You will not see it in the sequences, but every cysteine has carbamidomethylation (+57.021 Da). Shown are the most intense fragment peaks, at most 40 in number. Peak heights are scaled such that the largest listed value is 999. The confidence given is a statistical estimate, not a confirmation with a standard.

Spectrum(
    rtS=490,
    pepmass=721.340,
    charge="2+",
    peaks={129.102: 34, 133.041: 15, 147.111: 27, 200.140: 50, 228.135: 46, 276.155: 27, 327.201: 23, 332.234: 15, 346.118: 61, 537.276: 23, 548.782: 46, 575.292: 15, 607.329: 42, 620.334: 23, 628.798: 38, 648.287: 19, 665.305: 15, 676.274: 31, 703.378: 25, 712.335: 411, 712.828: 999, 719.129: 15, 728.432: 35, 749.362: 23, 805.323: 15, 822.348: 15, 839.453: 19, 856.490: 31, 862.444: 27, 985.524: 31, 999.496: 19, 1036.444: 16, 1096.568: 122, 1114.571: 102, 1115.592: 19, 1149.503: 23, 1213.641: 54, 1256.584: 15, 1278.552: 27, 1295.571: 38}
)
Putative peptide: QGCPHLEGSSIEK
Posterior probability: 0.99
Elemental formula: C59H96N18O22S
Theoretical neutral mass: 1440.6667 Da
Cleavages seen: 8 of 12
Precursor neutral mass: 1440.665 Da
Order taken from the database: Q1-G2, G8-I11
Fragment assignments:
712.828 → precursor-NH3²⁺
712.335 → precursor-H2O²⁺
1096.568 → y10
346.118 → b3
548.782 → y10²⁺
628.798 → y11²⁺
1295.571 → b12
129.102 → y1-H2O
676.274 → b6-NH3
862.444 → y8
1278.552 → b12-NH3
276.155 → y2
147.111 → y1
749.362 → y7
1149.503 → b11-NH3
620.334 → y6
648.287 → b12²⁺
999.496 → y9
805.323 → b7-NH3
1256.584 → y11
133.041 → Imm-C(cam)
822.348 → b7

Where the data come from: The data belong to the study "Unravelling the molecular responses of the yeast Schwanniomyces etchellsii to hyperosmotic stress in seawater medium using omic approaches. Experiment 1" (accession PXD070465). Sample details: organism: Schwanniomyces etchellsii; strain: CECT 11406; material: yeast cells. Digestion of the proteins employed trypsin. Data were collected on TripleTOF 6600+.